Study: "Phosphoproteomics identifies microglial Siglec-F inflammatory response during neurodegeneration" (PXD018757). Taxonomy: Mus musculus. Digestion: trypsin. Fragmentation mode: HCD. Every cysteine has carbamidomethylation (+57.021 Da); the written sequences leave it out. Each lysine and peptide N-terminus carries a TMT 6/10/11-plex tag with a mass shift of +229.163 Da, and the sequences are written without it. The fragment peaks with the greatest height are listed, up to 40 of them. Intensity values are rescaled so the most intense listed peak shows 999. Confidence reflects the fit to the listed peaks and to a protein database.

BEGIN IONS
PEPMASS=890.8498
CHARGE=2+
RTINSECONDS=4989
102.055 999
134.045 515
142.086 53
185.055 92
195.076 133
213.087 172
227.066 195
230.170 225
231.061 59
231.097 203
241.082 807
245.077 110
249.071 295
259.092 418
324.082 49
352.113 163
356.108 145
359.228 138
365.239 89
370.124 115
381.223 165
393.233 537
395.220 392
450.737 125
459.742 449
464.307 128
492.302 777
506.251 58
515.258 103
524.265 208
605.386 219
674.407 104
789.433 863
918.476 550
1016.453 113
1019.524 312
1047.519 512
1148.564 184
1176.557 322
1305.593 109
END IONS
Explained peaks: 134.045 -> y1 +D; 249.071 -> y2 +D; 393.233 -> b1 +Y; 492.302 -> b2 +V; 605.386 -> b3 +I; 1016.453 -> b6 +S(ph)DE; 231.061 -> y2-18; 674.407 -> b4-98; 789.433 -> b5-98; 918.476 -> b6-98; 1047.519 -> b7-98; 1176.557 -> b8-98; 1305.593 -> b9-98; 365.239 -> a1; 464.307 -> a2; 227.066 -> internal DE-18; 231.097 -> internal EE-28; 241.082 -> internal EE-18; 245.077 -> internal DE; 259.092 -> internal EE; 102.055 -> immonium E; 230.170 -> tag ion
Peptide candidates:
* YVIS(ph)DEEEEEDD - 99%
PTMs: phosphorylation on S4 | Chemical formula: C68[13C]4H107N13[15N]O36P | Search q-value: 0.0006 | Source protein: RNA polymerase-associated protein LEO1 (Leo1, Q5XJE5) | Protein's organism: Mus musculus | Order not shown by the fragments: S4-E6